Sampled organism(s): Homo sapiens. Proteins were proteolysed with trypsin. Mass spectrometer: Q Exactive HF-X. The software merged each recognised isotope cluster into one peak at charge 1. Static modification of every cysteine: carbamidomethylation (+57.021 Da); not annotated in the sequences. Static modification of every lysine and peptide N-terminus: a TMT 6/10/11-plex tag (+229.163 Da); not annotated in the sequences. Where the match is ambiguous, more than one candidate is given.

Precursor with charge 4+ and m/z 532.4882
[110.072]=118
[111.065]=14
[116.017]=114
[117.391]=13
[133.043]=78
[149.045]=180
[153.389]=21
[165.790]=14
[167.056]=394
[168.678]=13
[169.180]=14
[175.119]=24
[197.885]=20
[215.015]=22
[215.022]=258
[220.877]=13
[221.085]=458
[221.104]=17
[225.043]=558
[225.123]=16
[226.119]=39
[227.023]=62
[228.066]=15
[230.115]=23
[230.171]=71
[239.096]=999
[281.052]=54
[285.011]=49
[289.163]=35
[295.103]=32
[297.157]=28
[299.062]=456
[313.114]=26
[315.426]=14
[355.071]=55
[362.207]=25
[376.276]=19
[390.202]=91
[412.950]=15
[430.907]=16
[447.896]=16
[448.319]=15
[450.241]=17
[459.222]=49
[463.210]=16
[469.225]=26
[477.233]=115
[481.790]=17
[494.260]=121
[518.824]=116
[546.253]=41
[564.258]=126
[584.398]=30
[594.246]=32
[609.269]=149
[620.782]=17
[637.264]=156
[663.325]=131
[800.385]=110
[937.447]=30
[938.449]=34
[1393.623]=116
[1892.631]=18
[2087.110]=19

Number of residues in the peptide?
It has 17 residues.

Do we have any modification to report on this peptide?
None to report.

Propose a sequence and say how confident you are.
CSCPPGAACHHVTGACR
ID confidence: almost certain

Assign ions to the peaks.
mz,ion
637.264,b3
609.269,a3
663.325,y6
564.258,y5
110.072,imm. H
1393.623,y13
477.233,b2
800.385,y7
390.202,b1
133.043,imm. C(cam)
230.171,cleaved tag
459.222,b2-H2O
226.119,int PGA
938.449,y8 isotope
594.246,int PGAACH
937.447,y8
297.157,int PGAA
469.225,y8^2
362.207,a1
175.119,y1
230.115,int TGA
463.210,y4